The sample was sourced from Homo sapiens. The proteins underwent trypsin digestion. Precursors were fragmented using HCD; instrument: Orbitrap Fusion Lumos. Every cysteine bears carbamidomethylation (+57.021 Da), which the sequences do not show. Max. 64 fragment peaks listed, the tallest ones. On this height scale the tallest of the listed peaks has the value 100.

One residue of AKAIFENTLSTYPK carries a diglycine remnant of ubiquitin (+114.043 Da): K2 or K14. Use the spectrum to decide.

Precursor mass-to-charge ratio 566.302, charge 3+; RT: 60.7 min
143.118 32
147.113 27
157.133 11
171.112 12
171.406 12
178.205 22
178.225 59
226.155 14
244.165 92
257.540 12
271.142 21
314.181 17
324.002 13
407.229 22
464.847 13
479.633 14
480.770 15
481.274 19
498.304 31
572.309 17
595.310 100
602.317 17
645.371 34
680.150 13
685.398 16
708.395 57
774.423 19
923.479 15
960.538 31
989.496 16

Checked against y(2) at 244.165, y(5) at 595.310 and y(6) at 708.395: K2 fits, no fit for K14. The site is K2, that is, AK[GG]AIFENTLSTYPK.

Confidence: very strong
Interpreted peaks: 147.113: y(1) | 226.155: y(2)-H2O | 244.165: y(2) | 314.181: b(2) | 407.229: y(3) | 481.274: b(4)-NH3 | 498.304: b(4) | 595.310: y(5) | 645.371: b(5) | 708.395: y(6) | 774.423: b(6) | 923.479: y(8) | 989.496: b(8)